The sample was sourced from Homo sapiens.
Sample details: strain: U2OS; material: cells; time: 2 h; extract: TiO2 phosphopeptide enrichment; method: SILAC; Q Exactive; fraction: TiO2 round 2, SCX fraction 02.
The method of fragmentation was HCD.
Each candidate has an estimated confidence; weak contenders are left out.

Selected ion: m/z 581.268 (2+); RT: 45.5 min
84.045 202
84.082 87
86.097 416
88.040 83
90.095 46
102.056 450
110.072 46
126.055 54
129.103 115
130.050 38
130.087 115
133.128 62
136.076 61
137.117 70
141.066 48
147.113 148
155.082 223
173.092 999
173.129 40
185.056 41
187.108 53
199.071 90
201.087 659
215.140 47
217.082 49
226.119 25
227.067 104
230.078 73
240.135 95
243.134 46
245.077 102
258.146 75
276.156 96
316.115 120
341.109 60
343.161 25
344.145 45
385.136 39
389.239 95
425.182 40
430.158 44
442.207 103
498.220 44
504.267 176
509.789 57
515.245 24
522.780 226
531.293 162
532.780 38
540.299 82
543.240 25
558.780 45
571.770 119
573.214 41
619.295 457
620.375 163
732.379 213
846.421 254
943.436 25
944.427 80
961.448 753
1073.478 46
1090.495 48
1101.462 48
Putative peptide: AEDNLDDLEK
Posterior probability: 0.99
Formula: C47H76N12O22
Bonds covered: 9 of 9
Protein's organism: Homo sapiens
Neutral mass: 1160.521 Da
Order not fixed by the main ion series: none
Peak labels: immonium E-H2O (84.045), immonium K-NH3 (84.082), immonium L/I (86.097), immonium D (88.040), immonium E (102.056), y1-H2O (129.103), y1-NH3 (130.087), y1 (147.113), a2 (173.092), b2 (201.087), int(LE-CO) (215.140), int(ED-CO) (217.082), int(ED-H2O) (227.067), int(DN) (230.078), int(LE) (243.134), int(ED) (245.077), y2-H2O (258.146), y2 (276.156), b3 (316.115), int(DNL) (343.161), int(LDD) (344.145), y3 (389.239), b4 (430.158), y4 (504.267), a5 (515.245), b5 (543.240), y5 (619.295), y6 (732.379), y7 (846.421), y8-H2O (943.436), y8-NH3 (944.427), y8 (961.448), y9 (1090.495)